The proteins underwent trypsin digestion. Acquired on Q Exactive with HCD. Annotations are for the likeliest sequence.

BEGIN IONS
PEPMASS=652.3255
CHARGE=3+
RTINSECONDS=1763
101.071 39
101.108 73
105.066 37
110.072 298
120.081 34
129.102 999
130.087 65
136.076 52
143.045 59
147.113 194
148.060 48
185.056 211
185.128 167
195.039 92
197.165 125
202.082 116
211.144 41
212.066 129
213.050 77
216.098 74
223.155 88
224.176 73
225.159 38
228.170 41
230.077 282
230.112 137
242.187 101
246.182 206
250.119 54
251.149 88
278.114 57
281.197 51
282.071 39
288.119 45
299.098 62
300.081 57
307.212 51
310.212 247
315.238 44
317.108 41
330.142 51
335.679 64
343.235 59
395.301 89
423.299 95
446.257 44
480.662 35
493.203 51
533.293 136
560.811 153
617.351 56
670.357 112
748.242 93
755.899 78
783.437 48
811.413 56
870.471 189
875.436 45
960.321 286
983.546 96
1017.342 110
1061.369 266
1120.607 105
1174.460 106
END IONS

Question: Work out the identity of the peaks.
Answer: {"y1 +K": 147.113, "y2 +V": 246.182, "y4 +AE": 446.257, "y5 +S": 533.293, "y6 +H": 670.357, "y6++": 335.679, "y7 +I": 783.437, "y8 +S": 870.471, "y9 +I": 983.546, "y10 +H": 1120.607, "y10++": 560.811, "y11++ +I": 617.351, "y13++ +NY": 755.899, "b2 +DN": 230.077, "b3 +S": 317.108, "y1-H2O": 129.102, "y1-NH3": 130.087, "y2-H2O": 228.170, "y14-NH3++": 811.413, "b2-H2O": 212.066, "b2-NH3": 213.050, "b3-H2O": 299.098, "b3-NH3": 300.081, "a2": 202.082, "internal SAE": 288.119, "internal NSQ": 330.142, "internal SQNY": 493.203, "immonium Q": 101.071, "immonium K": 101.108, "immonium H": 110.072, "immonium Y": 136.076}

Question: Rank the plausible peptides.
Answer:
- DNSQNYIHISIHSAEVK, probability 99%

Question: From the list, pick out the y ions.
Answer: y1, y2, y4, y5, y6, y7, y8, y9, y10, y11 and y13.